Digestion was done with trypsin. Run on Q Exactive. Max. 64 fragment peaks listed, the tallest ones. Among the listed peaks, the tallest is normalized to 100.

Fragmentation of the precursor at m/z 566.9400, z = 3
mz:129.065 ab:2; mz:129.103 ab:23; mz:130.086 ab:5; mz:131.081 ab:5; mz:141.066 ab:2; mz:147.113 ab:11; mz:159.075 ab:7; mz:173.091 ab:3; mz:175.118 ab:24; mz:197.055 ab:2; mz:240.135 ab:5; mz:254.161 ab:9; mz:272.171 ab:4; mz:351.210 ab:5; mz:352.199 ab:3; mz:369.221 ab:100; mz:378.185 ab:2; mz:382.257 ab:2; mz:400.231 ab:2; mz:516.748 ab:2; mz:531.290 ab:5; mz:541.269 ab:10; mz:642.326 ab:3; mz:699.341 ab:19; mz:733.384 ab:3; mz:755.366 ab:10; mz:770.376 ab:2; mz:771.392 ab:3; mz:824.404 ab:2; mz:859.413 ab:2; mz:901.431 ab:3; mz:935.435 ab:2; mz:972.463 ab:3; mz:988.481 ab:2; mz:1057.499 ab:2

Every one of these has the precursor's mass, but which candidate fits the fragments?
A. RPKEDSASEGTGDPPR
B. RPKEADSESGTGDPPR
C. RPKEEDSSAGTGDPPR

Answer: C (RPKEEDSSAGTGDPPR).

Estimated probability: 99%
Annotation:
m/z 175.118: y1
m/z 272.171: y2
m/z 369.221: y3
m/z 541.269: y5
m/z 642.326: y6
m/z 699.341: y7
m/z 770.376: y8
m/z 254.161: b2
m/z 382.257: b3
m/z 755.366: b6
m/z 378.185: b6^2+
m/z 1057.499: b10
m/z 351.210: y3-H2O
m/z 352.199: y3-NH3
m/z 129.065: internal AG
m/z 131.081: internal SA-CO
m/z 141.066: internal SA-H2O
m/z 159.075: internal SA